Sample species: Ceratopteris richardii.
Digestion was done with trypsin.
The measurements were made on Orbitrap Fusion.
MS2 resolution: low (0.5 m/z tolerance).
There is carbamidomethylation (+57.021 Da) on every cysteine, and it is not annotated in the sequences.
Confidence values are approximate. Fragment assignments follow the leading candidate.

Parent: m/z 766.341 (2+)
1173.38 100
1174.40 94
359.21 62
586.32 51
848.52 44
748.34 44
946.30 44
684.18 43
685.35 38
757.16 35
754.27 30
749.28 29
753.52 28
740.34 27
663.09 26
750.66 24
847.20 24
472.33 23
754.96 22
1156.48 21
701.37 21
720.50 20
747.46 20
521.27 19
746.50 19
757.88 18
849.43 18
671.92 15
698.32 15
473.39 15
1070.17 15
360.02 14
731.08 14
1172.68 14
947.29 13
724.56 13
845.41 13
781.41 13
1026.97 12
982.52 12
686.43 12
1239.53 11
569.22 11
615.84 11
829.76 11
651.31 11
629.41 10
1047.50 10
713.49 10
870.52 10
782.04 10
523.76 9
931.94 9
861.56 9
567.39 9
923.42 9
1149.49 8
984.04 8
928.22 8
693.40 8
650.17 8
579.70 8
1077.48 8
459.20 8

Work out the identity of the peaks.
y(3) 359.21 | y(4) 472.33 | y(5) 586.32 | y(6) 685.35 | y(7) 848.52 | y(11) 2+ 671.92 | b(4) 521.27 | b(5) 684.18 | b(6) 847.20 | b(7) 946.30 | b(9) 1173.38 | b(7)-H2O 928.22 | b(9)-NH3 1156.48 | prec-H2O 2+ 757.16 | y(3) isotope 360.02 | y(6) isotope 686.43 | y(7) isotope 849.43 | b(7) isotope 947.29 | b(9) isotope 1174.40

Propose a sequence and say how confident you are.
(+42.01)-M(+15.99)ESDYYVNLPSR
Assignment confidence: high, 99%